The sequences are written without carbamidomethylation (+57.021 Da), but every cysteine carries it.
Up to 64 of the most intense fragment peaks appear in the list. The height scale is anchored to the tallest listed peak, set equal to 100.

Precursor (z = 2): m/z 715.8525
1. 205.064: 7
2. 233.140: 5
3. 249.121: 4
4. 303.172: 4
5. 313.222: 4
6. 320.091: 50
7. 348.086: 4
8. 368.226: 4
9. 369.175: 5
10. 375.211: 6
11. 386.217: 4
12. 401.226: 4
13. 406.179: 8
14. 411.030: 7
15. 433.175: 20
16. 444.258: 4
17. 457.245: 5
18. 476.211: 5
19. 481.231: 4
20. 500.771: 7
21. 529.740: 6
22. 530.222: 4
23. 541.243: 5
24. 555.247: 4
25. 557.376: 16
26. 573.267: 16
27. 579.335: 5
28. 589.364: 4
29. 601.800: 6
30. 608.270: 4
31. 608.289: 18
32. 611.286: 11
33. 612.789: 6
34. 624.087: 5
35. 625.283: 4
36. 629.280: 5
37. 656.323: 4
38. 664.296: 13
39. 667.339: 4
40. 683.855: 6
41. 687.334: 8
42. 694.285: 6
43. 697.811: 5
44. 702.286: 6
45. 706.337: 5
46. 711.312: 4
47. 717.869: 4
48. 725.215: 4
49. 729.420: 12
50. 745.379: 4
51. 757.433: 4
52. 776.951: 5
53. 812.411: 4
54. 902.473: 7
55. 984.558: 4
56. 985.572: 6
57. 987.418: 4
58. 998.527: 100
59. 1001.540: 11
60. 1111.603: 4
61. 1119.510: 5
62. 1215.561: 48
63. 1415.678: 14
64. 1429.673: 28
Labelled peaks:
y5	557.38
y7	729.42
y10	998.53
y11	1111.60
b2	205.06
b3	320.09
b4	433.18
b4-CH4SO	369.18
prec-CH4SO++	683.86
Possible sequences:
1. M(ox)GDLPGN(deam)GDVVIAR, probability 75%
Neutral mass: 1429.690 Da

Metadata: Source species: Brucella abortus. Sample conditions: material: cell lysate; extract: Strep-tag affinity pull-down of MpcA (MagStrep XT beads). The peptides result from digestion with trypsin. Instrument | timsTOF Pro.